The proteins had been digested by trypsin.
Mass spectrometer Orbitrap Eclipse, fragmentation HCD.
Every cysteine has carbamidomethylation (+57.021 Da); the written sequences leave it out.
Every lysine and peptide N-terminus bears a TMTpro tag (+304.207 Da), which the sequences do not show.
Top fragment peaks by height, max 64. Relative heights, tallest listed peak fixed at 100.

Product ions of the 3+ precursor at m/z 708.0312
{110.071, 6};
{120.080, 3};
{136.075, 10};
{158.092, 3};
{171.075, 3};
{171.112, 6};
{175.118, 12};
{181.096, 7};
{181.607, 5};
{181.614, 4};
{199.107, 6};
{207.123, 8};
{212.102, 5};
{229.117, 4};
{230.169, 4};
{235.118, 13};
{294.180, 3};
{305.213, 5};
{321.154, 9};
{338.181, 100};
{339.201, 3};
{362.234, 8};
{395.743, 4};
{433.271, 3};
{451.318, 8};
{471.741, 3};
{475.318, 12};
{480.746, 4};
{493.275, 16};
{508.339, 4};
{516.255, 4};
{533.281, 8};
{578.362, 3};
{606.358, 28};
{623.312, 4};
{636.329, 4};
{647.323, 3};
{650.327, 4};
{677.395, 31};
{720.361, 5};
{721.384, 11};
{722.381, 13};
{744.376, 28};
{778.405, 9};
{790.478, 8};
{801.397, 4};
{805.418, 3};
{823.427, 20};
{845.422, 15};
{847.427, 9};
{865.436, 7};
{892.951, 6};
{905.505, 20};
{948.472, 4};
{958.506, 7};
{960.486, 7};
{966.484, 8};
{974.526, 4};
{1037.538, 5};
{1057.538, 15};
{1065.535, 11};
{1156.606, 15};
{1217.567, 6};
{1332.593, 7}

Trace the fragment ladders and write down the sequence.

The precursor ion (m/z 708.0312, charge 3+) has a neutral mass of 2121.072 Da.

y-ion ladder, read starting at the C-terminus, from H2O plus a proton (19.018):
y1 175.118: +156.100 = R
y2 338.181: +163.063 = Y
y? 722.381: +384.200 = an unresolved gap
y? 823.427: +101.046 = T
y? 960.486: +137.059 = H
y? 1057.538: +97.052 = P
y? 1217.567: +160.029 = C(+57.02)
y? 1332.593: +115.026 = D
From: last y ion; to: whole peptide (MH+); difference: 789.49 = an unresolved gap

Starting from a proton (1.007), the b series reads from the N-terminus:
b1 362.234: +361.227 = G with the terminal +304.21
b2 475.318: +113.084 = L/I
b3 606.358: +131.040 = M
b4 677.395: +71.037 = A
b5 790.478: +113.083 = L/I
b6 905.505: +115.027 = D
b7 1065.535: +160.030 = C(+57.02)

These singly charged ions give only part of the sequence: GLMALDCPHT[384.200]YR. Any L could be I.

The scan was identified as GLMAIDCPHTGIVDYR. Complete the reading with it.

GIVD weighs 384.201, for the gap of 384.200.
The whole peptide comes to 2121.067 Da, against 2121.072 measured.

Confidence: 0.99
Identified fragments: y1 (175.118), y2 (338.181), y6 (722.381), y7 (823.427), y8 (960.486), y8^2 (480.746), y9 (1057.538), y10 (1217.567), y11 (1332.593), b1 (362.234), b2 (475.318), b3 (606.358), b4 (677.395), b5 (790.478), b6 (905.505), b7 (1065.535), b9^2 (650.327), b14^2 (892.951), y1-NH3 (158.092), y2-NH3 (321.154), y7-H2O (805.418), y8-H2O^2 (471.741), b11-H2O^2 (720.361), a3 (578.362), a7 (1037.538), int GI (171.112), int PH-CO (207.123), int ID (229.117), int PH (235.118), immonium H (110.071), immonium Y (136.075), whole tag (305.213)